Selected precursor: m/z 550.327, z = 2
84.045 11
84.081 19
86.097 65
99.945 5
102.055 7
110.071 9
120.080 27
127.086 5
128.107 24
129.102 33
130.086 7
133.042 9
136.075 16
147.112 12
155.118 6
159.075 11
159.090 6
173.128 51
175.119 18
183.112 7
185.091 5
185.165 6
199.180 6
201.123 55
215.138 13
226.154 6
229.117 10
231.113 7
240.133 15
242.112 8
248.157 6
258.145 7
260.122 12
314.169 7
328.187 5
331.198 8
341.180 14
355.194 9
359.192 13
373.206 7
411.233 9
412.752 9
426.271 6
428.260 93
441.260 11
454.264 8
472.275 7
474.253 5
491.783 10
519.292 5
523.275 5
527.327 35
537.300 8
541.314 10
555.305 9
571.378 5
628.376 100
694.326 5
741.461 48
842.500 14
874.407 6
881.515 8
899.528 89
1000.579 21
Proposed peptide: VTGTLTVPVGR (confidence 99%)
PTMs: none
Share of listed intensity explained: 71%
Backbone bonds with an ion: 8 of 10
From protein: Aspartate-semialdehyde dehydrogenase (asd, A0A9E4KE85)
Precursor neutral mass: 1098.639 Da
Residues whose order the peaks leave open: P8-G10
Marked peaks:
84.045 11 none
84.081 19 none
86.097 65 imm(L/I)
99.945 5 none
102.055 7 none
110.071 9 none
120.080 27 none
127.086 5 none
128.107 24 none
129.102 33 none
130.086 7 none
133.042 9 none
136.075 16 none
147.112 12 none
155.118 6 none
159.075 11 internal TG
159.090 6 none
173.128 51 a2
175.119 18 y1
183.112 7 b2-H2O
185.091 5 none
185.165 6 none
199.180 6 none
201.123 55 b2
215.138 13 internal TL
226.154 6 none
229.117 10 none
231.113 7 none
240.133 15 b3-H2O
242.112 8 internal TGT-H2O
248.157 6 none
258.145 7 b3
260.122 12 internal TGT
314.169 7 none
328.187 5 none
331.198 8 a4
341.180 14 b4-H2O
355.194 9 none
359.192 13 b4
373.206 7 internal TGTL
411.233 9 y4-NH3
412.752 9 y8-H2O++
426.271 6 none
428.260 93 y4
441.260 11 y9-H2O++
454.264 8 b5-H2O
472.275 7 b5
474.253 5 none
491.783 10 y10-H2O++
519.292 5 none
523.275 5 none
527.327 35 y5
537.300 8 none
541.314 10 precursor-H2O++
555.305 9 none
571.378 5 none
628.376 100 y6
694.326 5 none
741.461 48 y7
842.500 14 y8
874.407 6 none
881.515 8 y9-H2O
899.528 89 y9
1000.579 21 y10

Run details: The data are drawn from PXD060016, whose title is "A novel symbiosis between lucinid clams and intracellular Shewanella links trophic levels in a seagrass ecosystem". Gill proteins extracted in SDT buffer and digested with trypsin by FASP; 800 ng of peptides separated on a 75 cm C18 column with a 140 min gradient; Q Exactive HF data-dependent top-15 HCD acquisition. Experimental condition: organism: Loripes orbiculatus with symbionts (Candidatus Thiodiazotropha taylori, Shewanella sp.); material: gill tissue; setting: intertidal seagrass sediment. Protein digestion was performed with trypsin. Recorded with HCD fragmentation (instrument: Q Exactive HF).